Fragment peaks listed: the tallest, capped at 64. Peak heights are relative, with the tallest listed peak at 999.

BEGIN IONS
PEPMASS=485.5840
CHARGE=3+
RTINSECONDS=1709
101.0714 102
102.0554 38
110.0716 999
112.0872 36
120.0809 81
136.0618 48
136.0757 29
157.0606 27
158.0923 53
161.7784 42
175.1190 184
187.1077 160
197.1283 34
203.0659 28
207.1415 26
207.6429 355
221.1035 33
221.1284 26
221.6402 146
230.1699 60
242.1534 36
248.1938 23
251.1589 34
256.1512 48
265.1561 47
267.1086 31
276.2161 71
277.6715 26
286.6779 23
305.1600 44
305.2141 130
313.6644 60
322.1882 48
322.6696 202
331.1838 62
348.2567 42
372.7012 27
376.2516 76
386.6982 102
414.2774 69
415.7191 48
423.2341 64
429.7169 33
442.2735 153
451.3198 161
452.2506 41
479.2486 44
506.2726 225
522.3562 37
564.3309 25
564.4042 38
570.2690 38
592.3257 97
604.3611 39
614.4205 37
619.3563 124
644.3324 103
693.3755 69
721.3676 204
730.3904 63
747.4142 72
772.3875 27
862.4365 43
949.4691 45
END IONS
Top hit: (tmtpro)-HSDQIM(ox)TFR
Reliability: confident, 99%
Molecular formula: C56[13C]7H100N16[15N]2O19S | Calculated mass: 1453.7308 Da | Explained intensity: 59% | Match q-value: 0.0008 | Protein: BRCA1-A complex subunit Abraxas 1 (ABRAXAS1, Q6UWZ7) | Organism: Homo sapiens
Annotation:
* 110.07 = Imm-H
* 506.27 = y4-CH4SO
* 322.67 = b3^2
* 175.12 = y1
* 442.27 = b1
* 221.64 = b1^2
* 305.21 = tag ion
* 619.36 = y5-CH4SO
* 644.33 = b3
* 101.07 = Imm-Q
* 386.70 = b4^2
* 120.08 = Imm-F
* 747.41 = y6-CH4SO
* 414.28 = a1
* 423.23 = y3
* 313.66 = b3-H2O^2
* 158.09 = y1-NH3
* 256.15 = b2-H2O^2
* 322.19 = y2
* 265.16 = b2^2
* 949.47 = y8-CH4SO
* 305.16 = y2-NH3
* 862.44 = y7-CH4SO
* 570.27 = y4
* 112.09 = Imm-R-NH3
* 203.07 = internal SD
* 772.39 = b4

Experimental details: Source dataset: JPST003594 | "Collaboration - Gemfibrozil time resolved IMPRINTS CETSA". Species of origin: Homo sapiens. The enzyme used for digestion was trypsin. Instrument and fragmentation method: Q Exactive, HCD.